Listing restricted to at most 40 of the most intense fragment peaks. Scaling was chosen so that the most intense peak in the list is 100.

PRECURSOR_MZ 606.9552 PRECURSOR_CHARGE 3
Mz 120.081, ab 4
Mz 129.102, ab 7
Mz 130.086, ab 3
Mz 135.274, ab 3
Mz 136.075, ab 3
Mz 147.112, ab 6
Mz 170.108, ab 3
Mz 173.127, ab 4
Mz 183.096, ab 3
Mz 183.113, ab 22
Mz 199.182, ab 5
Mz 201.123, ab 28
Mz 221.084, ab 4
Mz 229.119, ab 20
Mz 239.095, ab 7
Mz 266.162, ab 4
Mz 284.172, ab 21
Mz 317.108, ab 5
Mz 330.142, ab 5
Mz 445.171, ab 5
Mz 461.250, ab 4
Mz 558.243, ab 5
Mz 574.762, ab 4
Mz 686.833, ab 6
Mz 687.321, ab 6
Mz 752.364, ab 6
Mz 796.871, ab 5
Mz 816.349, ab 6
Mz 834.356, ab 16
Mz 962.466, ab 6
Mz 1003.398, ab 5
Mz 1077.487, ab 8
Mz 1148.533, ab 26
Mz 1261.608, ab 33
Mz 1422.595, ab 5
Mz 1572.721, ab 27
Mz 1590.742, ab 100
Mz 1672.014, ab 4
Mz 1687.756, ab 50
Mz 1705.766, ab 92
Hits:
1. LDSNQLADKEEYEHK, 0.99
Calculated mass: 1817.8432 Da | Mass error: +0.3 ppm | Share of listed intensity explained: 87% | Cleavages seen: 10 of 14 | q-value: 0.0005 | Neutral mass: 1817.844 Da
Ions assigned: 129.102 y1-H2O; 130.086 y1-NH3; 136.075 Imm-Y; 147.112 y1; 201.123 a2; 229.119 b2; 266.162 y2-H2O; 284.172 y2; 317.108 DSN internal; 330.142 SNQ internal; 445.171 DSNQ internal; 558.243 b5; 574.762 y9++; 686.833 y11-NH3++; 687.321 y5-H2O; 752.364 y12++; 816.349 y6-H2O; 834.356 y6; 962.466 y7; 1077.487 y8; 1148.533 y9; 1261.608 y10; 1572.721 y13-H2O; 1590.742 y13; 1687.756 y14-H2O; 1705.766 y14

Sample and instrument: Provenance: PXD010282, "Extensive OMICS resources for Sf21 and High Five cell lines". The study's record names Spodoptera frugiperda and Trichoplusia ni. Sample details: strain: High Five; material: cells; extract: tryptic peptides, high pH reversed-phase prefractionated; method: MaxQuant Andromeda peak list, HCD FTMS. Proteins were proteolysed with trypsin. Charge deconvolution was applied to those fragments whose charge was readable.